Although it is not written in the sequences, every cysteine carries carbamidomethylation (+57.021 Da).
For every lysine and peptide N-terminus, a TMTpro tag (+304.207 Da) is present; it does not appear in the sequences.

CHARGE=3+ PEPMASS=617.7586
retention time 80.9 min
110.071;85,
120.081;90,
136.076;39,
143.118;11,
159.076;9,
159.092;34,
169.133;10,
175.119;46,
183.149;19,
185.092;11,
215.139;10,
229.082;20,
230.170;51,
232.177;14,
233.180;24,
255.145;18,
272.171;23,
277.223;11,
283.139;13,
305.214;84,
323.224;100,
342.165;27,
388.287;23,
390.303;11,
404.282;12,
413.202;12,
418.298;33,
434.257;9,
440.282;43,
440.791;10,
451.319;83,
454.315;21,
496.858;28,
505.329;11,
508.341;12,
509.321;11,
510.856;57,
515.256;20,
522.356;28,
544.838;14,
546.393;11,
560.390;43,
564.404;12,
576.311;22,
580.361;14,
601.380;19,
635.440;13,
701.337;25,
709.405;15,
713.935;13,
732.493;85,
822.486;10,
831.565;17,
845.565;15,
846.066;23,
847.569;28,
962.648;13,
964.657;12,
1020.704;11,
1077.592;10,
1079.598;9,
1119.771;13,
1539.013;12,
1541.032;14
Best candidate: LKGIVPLAK (99%)
Modified residues: only the fixed ones; Calculated monoisotopic mass: 1850.2539 Da; Matched intensity: 31%; Cleavages seen: 7 of 8; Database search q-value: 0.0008; Protein's organism: Homo sapiens; Neutral mass: 1850.254 Da; Residues whose order the peaks leave open: K2-G3
Annotated peaks: 305.214 (tag ion), 390.303 (a1), 418.298 (b1), 451.319 (y1), 454.315 (b3++), 505.329 (y2-NH3), 510.856 (b4++), 522.356 (y2), 560.390 (b5++), 635.440 (y3), 732.493 (y4), 831.565 (y5), 1020.704 (b4), 1119.771 (b5)

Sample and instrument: Material from Homo sapiens was analysed. Proteins were digested with trypsin. Instrument: Orbitrap Exploris 480; fragmentation: HCD.